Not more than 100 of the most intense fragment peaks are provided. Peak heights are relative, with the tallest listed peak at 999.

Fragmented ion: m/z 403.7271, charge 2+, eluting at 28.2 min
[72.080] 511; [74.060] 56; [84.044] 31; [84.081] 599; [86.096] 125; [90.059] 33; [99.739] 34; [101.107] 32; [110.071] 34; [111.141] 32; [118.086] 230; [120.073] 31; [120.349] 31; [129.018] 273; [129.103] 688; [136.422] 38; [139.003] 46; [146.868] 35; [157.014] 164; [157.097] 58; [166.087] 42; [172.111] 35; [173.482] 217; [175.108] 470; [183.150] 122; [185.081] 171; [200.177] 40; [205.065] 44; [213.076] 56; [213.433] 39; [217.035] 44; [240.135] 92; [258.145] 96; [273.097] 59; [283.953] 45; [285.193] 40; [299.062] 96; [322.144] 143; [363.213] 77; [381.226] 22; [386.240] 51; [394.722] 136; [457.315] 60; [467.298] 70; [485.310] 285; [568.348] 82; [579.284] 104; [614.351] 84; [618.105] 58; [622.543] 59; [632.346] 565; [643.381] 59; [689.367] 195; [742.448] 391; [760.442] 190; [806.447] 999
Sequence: KVGTVM[Oxidation]GV
Confidence in the match: 99%
Close rivals: none found
Source protein: Zinc finger CCHC domain-containing protein 14 (ZCCHC14, Q8WYQ9)
Species: Homo sapiens
Precursor neutral mass: 805.440 Da
Order not fixed by the main ion series: K1-V2
Assigned peaks:
* 806.447 = precursor
* 84.081 = immonium K-NH3
* 632.346 = b6
* 72.080 = immonium V
* 175.108 = y2
* 485.310 = b5
* 118.086 = y1
* 689.367 = b7
* 322.144 = y3
* 394.722 = precursor-H2O(2+)
* 579.284 = y6
* 258.145 = y3-CH4SO
* 614.351 = y7-CH4SO
* 568.348 = b6-CH4SO
* 467.298 = b5-H2O
* 457.315 = a5
* 157.097 = y2-H2O
* 74.060 = immonium T
* 386.240 = b4
* 200.177 = a2
* 285.193 = b3
* 101.107 = a1

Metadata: Sample species: Homo sapiens. Recorded for this sample: run type: fraction series; strain: SK-N-MC expressing HLA-A*02:01; material: cells; health: Ewing sarcoma; treatment: untreated; extract: HLA class I peptides (bb7.2 immunoprecipitation); fraction: 6. No protease digestion was performed before the peptides were measured. Data were collected on Orbitrap Fusion.